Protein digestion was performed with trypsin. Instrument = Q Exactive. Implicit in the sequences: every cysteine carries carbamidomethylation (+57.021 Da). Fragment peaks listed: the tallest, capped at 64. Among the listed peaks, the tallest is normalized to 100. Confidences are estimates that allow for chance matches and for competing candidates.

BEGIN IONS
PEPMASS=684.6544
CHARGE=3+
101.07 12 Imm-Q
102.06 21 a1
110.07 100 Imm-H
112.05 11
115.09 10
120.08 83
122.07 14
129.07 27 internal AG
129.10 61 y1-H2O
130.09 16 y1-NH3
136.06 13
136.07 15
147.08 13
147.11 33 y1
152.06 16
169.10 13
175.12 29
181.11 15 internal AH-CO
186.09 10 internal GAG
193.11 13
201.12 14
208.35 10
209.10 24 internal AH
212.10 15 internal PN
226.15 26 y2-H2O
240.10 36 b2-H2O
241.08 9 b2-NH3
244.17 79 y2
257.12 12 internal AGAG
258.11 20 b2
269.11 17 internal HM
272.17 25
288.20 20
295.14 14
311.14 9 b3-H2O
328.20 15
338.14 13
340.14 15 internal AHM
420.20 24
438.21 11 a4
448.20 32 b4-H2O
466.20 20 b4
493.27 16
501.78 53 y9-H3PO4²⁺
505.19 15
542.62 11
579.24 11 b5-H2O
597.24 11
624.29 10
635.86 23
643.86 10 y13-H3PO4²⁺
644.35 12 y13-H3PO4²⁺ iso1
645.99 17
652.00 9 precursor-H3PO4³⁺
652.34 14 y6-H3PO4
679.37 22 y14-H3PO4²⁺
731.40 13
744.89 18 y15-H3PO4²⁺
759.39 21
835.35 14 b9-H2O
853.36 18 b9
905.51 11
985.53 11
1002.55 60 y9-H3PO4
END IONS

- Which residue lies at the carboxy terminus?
  Lysine, i.e. K.

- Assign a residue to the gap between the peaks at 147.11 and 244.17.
  Taking the difference yields 97.06, in agreement with proline (P), residue mass 97.05.

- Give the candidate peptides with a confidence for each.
  EQAHMAGAGVPPRPNS(ph)QPK (confidence 0.99)

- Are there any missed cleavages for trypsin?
  None were missed.